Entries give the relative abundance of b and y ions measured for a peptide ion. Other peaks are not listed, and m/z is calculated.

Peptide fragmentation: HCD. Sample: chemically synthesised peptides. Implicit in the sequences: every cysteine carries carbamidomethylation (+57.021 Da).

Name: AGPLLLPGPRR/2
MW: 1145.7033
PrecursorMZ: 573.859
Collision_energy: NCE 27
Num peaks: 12
175.12 24 y1
226.12 5 b3
291.68 10 y5²⁺
339.20 13 b4
348.22 4 y6²⁺
452.29 37 b5
509.83 22 y9²⁺
538.34 4 y10²⁺
582.35 100 y5
695.43 21 y6
808.52 11 y7
972.60 19 b10

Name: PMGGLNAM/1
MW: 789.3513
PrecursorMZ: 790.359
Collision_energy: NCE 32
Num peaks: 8
229.10 40 b2
286.12 36 b3
335.14 14 y3
343.14 100 b4
456.23 63 b5
562.27 9 y6
570.27 38 b6
641.31 47 b7

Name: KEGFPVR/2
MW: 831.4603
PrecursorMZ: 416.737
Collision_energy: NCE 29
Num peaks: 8
175.12 17 y1
258.14 5 b2
371.24 23 y3
462.23 1 b4
518.31 5 y4
575.33 85 y5
658.36 1 b6
704.37 100 y6

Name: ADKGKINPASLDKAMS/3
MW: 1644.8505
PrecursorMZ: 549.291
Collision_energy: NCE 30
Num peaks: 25
106.05 15 y1
187.07 15 b2
237.09 20 y2
315.17 10 b3
364.21 10 b7²⁺
412.73 25 b8²⁺
436.22 15 y4
448.25 75 b9²⁺
460.23 50 y9²⁺
491.77 15 b10²⁺
500.28 10 b5
548.31 10 b11²⁺
551.25 25 y5
605.82 20 b12²⁺
613.37 15 b6
664.33 35 y6
666.35 35 y13²⁺
669.87 15 b13²⁺
705.39 30 b14²⁺
727.41 35 b7
730.40 15 y14²⁺
751.37 100 y7
770.91 10 b15²⁺
822.40 20 y8
919.46 15 y9

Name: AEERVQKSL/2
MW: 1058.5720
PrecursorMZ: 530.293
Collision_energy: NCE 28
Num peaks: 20
132.10 6 y1
201.09 18 b2
219.13 43 y2
330.13 2 b3
347.23 19 y3
357.18 2 b6²⁺
365.73 3 y6²⁺
421.23 23 b7²⁺
430.25 33 y7²⁺
464.75 100 b8²⁺
475.29 4 y4
486.23 5 b4
494.77 7 y8²⁺
574.36 2 y5
585.30 14 b5
713.36 68 b6
841.45 71 b7
859.50 12 y7
928.48 2 b8
988.54 1 y8

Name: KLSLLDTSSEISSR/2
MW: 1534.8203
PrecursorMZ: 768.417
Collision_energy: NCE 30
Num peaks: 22
175.12 11 y1
242.19 24 b2
262.15 2 y2
329.22 10 b3
349.18 9 y3
442.30 13 b4
462.27 11 y4
555.39 21 b5
591.31 3 y5
670.41 19 b6
678.34 13 y6
704.37 2 y13²⁺
765.37 26 y7
771.46 3 b7
866.42 59 y8
981.45 100 y9
1074.57 4 b10
1094.53 66 y10
1187.65 4 b11
1207.62 26 y11
1294.65 89 y12
1407.73 27 y13

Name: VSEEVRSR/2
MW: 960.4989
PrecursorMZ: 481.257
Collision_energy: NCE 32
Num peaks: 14
175.12 79 y1
187.11 21 b2
259.16 64 y4²⁺
262.15 25 y2
323.69 50 y5²⁺
388.21 23 y6²⁺
431.72 100 y7²⁺
445.19 11 b4
517.32 11 y4
646.36 12 y5
700.36 19 b6
775.41 15 y6
787.39 14 b7
862.44 38 y7

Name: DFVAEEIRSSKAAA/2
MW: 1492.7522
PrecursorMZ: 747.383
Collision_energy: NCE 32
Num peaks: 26
161.09 5 y2
232.13 3 y3
263.10 100 b2
360.22 4 y4
362.17 42 b3
433.21 10 b4
531.28 4 y10²⁺
562.25 5 b5
566.80 14 y11²⁺
616.34 18 y12²⁺
631.82 1 b11²⁺
667.34 32 b12²⁺
689.87 4 y13²⁺
690.39 11 y7
691.29 3 b6
702.86 15 b13²⁺
803.47 11 y8
932.52 16 y9
960.48 4 b8
1047.51 2 b9
1061.56 28 y10
1132.60 58 y11
1134.54 6 b10
1231.66 15 y12
1262.64 8 b11
1333.67 2 b12

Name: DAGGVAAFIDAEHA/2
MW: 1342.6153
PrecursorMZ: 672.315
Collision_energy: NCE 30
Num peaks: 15
187.07 19 b2
244.09 16 b3
301.11 100 b4
400.18 30 b5
401.69 1 y7²⁺
471.22 9 b6
522.26 2 y10²⁺
542.26 6 b7
655.30 18 y6
802.37 35 y7
873.41 38 y8
944.45 75 y9
1043.52 7 y10
1100.54 5 y11
1157.56 6 y12

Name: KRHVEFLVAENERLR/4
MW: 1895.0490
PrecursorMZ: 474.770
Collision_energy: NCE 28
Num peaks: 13
261.17 12 b4²⁺
325.69 29 b5²⁺
344.20 12 y5²⁺
399.22 24 b6²⁺
422.26 6 b3
444.24 47 y7²⁺
455.77 24 b7²⁺
493.77 100 y8²⁺
505.30 6 b8²⁺
550.31 59 y9²⁺
623.85 82 y10²⁺
650.37 6 b5
688.37 29 y11²⁺